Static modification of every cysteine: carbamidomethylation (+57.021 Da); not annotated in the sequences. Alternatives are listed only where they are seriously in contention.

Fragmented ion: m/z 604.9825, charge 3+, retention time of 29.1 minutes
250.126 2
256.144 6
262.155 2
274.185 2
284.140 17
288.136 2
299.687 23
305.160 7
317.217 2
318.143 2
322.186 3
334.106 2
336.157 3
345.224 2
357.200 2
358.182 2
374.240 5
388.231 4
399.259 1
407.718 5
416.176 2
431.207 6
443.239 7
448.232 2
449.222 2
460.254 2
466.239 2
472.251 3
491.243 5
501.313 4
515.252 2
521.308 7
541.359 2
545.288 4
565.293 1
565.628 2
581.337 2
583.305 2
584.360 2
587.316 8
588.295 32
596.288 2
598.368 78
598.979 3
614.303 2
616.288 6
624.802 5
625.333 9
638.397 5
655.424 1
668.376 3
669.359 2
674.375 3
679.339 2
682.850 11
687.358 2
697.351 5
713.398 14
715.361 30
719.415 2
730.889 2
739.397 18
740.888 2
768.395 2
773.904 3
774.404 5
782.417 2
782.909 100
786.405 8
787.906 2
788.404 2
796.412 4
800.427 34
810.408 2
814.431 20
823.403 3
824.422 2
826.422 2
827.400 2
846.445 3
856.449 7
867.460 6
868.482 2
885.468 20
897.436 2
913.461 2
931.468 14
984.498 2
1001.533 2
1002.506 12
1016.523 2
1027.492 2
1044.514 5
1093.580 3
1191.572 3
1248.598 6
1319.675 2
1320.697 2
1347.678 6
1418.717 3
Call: TFSLDRPEQAFFGVAK
Assignment confidence: 99%
Chemical formula: C84H125N21O24
Theoretical neutral mass: 1811.9206 Da
Matched intensity: 28%
Bond coverage: 11 of 15
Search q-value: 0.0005
Assigned peaks: 317.217 = y(3), 374.240 = y(4), 521.308 = y(5), 668.376 = y(6), 867.460 = y(8), 1093.580 = y(10), 625.333 = y(11)^2, 682.850 = y(12)^2, 739.397 = y(13)^2, 782.909 = y(14)^2, 856.449 = y(15)^2, 336.157 = b(3), 1347.678 = y(12)-NH3, 730.889 = y(13)-NH3^2, 773.904 = y(14)-H2O^2, 774.404 = y(14)-NH3^2, 318.143 = b(3)-H2O, 598.979 = precursor-H2O^3, 472.251 = SLDR internal
Likely co-fragmented peptide: DDGKSLVVAMSDPLNVR/3 at m/z 605.98, with 274.185 = y(2), 388.231 = y(3), 416.176 = b(4), 501.313 = y(4), 598.368 = y(5), 713.398 = y(6), 715.361 = b(7), 800.427 = y(7), 814.431 = b(8), 885.468 = b(9), 931.468 = y(8), 1002.506 = y(9)

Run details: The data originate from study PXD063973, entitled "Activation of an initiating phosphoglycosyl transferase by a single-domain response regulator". Species: Myxococcus xanthus DK 1622. Sample details: strain: DK1622 background; material: cells. Peptides were produced with trypsin as the protease. Instrument: Orbitrap Exploris 480 (fragmentation by HCD).